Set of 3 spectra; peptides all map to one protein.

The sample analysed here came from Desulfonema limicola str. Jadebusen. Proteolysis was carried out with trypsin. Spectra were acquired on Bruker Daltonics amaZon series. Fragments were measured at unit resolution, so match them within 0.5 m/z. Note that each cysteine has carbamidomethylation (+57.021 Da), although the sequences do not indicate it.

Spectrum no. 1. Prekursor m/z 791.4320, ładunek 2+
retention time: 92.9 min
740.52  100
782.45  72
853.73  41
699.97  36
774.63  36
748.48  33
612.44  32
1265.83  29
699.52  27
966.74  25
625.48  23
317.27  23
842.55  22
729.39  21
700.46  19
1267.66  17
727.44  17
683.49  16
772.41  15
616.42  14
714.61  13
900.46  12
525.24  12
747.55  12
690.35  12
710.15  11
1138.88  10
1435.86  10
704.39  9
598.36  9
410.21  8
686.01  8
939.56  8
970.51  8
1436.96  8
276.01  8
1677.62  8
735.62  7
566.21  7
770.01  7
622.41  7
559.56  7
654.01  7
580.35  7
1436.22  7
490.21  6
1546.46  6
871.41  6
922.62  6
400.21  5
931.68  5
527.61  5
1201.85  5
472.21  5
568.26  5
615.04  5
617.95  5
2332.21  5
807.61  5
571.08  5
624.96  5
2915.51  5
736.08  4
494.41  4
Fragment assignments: y8 740.52; p-H2O 2+ 782.45; y9 853.73; y6 612.44; b13 1265.83; y14 2+ 699.52; y10 966.74; y3 317.27; b8 842.55; b7 729.39; y7 683.49; b6 616.42; y5 525.24; y12 1138.88; b15 1435.86; b6-H2O 598.36; b10 970.51
Call: LAMQGDILGASAHGIK (confident)

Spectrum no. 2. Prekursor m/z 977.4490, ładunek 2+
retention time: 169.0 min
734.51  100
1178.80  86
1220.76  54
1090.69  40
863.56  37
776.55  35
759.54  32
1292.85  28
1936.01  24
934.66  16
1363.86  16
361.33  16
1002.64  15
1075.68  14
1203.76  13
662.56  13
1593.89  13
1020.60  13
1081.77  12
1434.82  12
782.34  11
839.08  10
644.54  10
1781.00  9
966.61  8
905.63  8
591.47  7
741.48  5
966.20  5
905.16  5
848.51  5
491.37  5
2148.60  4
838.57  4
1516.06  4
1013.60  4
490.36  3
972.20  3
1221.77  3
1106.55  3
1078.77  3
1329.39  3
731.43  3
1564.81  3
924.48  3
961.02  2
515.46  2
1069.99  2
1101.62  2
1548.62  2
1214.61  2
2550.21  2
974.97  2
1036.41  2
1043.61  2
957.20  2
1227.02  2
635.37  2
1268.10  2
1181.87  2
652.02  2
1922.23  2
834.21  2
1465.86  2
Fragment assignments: y5 734.51; y9 1178.80; b12 1220.76; y6 863.56; b8 776.55; b8-NH3 759.54; y10 1292.85; y7 934.66; y11 1363.86; y2 361.33; b10-H2O 1002.64; b12-NH3 1203.76; b7 662.56; b15 1593.89; b10 1020.60; y8 1081.77; y12 1434.82; y14 2+ 782.34; b7-H2O 644.54; b6 591.47; y15 2+ 838.57; y3 490.36; b12 isotope 1221.77
Call: MFIGAAANPFAEPFEWR (confident)

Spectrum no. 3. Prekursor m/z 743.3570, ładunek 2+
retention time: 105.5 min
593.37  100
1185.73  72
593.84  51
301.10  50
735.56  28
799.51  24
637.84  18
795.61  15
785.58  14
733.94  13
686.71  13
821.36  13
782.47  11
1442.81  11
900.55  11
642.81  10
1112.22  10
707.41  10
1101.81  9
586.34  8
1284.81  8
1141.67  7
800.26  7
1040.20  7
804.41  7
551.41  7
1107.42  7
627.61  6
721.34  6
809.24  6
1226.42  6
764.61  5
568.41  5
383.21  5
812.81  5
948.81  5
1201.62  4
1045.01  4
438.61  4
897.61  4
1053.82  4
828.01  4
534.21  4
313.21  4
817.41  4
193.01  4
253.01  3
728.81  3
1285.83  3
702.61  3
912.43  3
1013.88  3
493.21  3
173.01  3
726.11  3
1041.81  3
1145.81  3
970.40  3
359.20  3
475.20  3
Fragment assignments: y11 2+ 593.37; y11 1185.73; b3 301.10; y7 785.58; y13 2+ or y6 686.71; b8-H2O 782.47; y8 900.55; y12 2+ 642.81; b6 586.34; y12 1284.81; b6-H2O 568.41; b9 897.61; y12 isotope 1285.83; y3 359.20
Call: NSVPGMDVPDDVIK (confident)

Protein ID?
Methylenetetrahydrofolate reductase (dnl_57470, A0A975BD66).

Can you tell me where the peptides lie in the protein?
LAMQGDILGASAHGIK (87-102), MFIGAAANPFAEPFEWR (156-172), NSVPGMDVPDDVIK (234-247).

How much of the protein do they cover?
Of the 311 residues in the protein, the peptides cover 47, or 15%.